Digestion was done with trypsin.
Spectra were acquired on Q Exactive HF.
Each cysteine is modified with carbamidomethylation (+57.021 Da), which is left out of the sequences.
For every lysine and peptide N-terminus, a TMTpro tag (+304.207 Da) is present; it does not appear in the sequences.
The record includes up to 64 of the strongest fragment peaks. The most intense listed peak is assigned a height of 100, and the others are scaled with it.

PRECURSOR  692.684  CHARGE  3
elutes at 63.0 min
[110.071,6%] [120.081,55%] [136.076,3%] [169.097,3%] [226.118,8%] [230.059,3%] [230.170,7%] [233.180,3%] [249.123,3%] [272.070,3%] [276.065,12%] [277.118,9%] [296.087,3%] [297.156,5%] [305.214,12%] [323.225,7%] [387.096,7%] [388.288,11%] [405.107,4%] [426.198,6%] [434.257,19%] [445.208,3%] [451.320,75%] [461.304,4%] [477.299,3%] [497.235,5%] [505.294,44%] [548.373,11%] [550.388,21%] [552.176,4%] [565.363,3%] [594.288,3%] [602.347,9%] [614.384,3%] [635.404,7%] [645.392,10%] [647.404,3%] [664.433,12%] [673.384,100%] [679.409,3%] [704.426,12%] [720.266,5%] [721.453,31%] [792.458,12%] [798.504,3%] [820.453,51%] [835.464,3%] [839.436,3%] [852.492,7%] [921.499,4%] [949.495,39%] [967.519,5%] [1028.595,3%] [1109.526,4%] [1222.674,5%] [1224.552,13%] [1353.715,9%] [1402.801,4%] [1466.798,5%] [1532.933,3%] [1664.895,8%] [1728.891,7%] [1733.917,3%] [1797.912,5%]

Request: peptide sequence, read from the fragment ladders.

Precursor (3+) at m/z 692.684: neutral mass 2075.030 Da.

y ladder, starting at 19.018 for water plus a proton, read from the C-terminus:
y1 451.320: +432.302 = K(+304.21)
y2 550.388: +99.068 = V
y3 664.433: +114.045 = N
y4 721.453: +57.020 = G
y5 852.492: +131.039 = M
y6 967.519: +115.027 = D
Taking the last y ion from MH+ leaves 1108.52 = unidentified residues

b series from the N-terminal end, starting value H+ (1.007):
b1 434.257: +433.250 = E with the terminal +304.21
b2 505.294: +71.037 = A
b3 602.347: +97.053 = P
b4 673.384: +71.037 = A
b5 820.453: +147.069 = F
b6 949.495: +129.042 = E
b7 1109.526: +160.031 = C(+57.02)
b8 1224.552: +115.026 = D

This spectrum was matched to EAPAFECDMGNVK, which has a computed mass of 2075.031 Da.

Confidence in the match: 0.99
Assigned peaks:
673.38: b4
451.32: y1
120.08: imm. F
820.45: b5
505.29: b2
949.50: b6
721.45: y4
550.39: y2
434.26: b1
1224.55: b8
276.07: internal-CD
792.46: a5
305.21: whole tag
664.43: y3
704.43: y4-NH3
645.39: a4
602.35: b3
277.12: internal-FE
387.10: internal-ECD-H2O
852.49: y5
720.27: internal-PAFECD
967.52: y6
1109.53: b7
405.11: internal-ECD
552.18: internal-FECD
921.50: a6
169.10: internal-AP
477.30: a2
835.46: y5-NH3
445.21: internal-PAFE
249.12: internal-FE-CO
647.40: y3-NH3